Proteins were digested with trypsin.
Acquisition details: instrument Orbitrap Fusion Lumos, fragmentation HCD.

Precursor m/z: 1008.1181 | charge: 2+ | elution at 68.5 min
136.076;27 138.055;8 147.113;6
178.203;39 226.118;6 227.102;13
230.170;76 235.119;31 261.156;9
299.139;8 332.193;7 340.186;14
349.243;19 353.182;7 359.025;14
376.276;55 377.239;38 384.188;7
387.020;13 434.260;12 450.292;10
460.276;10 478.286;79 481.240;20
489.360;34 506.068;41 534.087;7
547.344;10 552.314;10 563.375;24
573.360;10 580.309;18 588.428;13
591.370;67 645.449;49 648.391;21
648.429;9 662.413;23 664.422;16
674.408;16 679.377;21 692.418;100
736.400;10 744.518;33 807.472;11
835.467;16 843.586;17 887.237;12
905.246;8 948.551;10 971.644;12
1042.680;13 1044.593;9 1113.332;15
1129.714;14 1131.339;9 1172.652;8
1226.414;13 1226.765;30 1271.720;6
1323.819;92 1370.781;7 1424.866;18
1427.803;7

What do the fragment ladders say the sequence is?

The 2+ precursor ion, m/z 1008.1181, has neutral mass 2014.222 Da.

Here is the y series, read from the C-terminus and starting from water plus a proton (19.018):
y1 376.276: +357.258 = K(+229.16)
y2 489.360: +113.084 = L/I
y3 588.428: +99.068 = V
y4 645.449: +57.021 = G
y5 744.518: +99.069 = V
y6 843.586: +99.068 = V
y7 971.644: +128.058 = Q
y8 1042.680: +71.036 = A
y9 1129.714: +87.034 = S
y10 1226.765: +97.051 = P
y11 1323.819: +97.054 = P
y12 1424.866: +101.047 = T
From the last y ion to the intact peptide (MH+): 590.36 = a gap (residues unknown)

The b series is read from the N-terminus and starts from a proton (1.007):
b1 377.239: +376.232 = F with the terminal +229.16
b2 478.286: +101.047 = T
b3 591.370: +113.084 = L/I
b4 692.418: +101.048 = T
b 1044.593: +352.175 = a gap (residues unknown)
b 1172.652: +128.059 = Q
b 1271.720: +99.068 = V
b 1370.781: +99.061 = V
b 1427.803: +57.022 = G
Final b -> MH+ less water: 569.42 = a gap (residues unknown)

Sequence matched: (tmt)-FTITPPSAQVVGVLK(tmt) (theoretical mass 2014.223 Da). The mass differences alone cannot distinguish L from I.

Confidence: firm
Assignments: y1 (376.276) | y2 (489.360) | y3 (588.428) | y4 (645.449) | y5 (744.518) | y6 (843.586) | y7 (971.644) | y8 (1042.680) | y9 (1129.714) | y10 (1226.765) | y11 (1323.819) | y11(2+) (662.413) | y12 (1424.866) | b1 (377.239) | b2 (478.286) | b3 (591.370) | b4 (692.418) | b8 (1044.593) | b9 (1172.652) | b10 (1271.720) | b11 (1370.781) | b12 (1427.803) | b2-H2O (460.276) | b3-H2O (573.360) | b4-H2O (674.408) | a1 (349.243) | a2 (450.292) | a3 (563.375) | a4 (664.422) | internal-PPSA (353.182) | internal-PSAQ (384.188) | internal-PPSAQ (481.240) | internal-PPSAQV (580.309) | cleaved tag (230.170)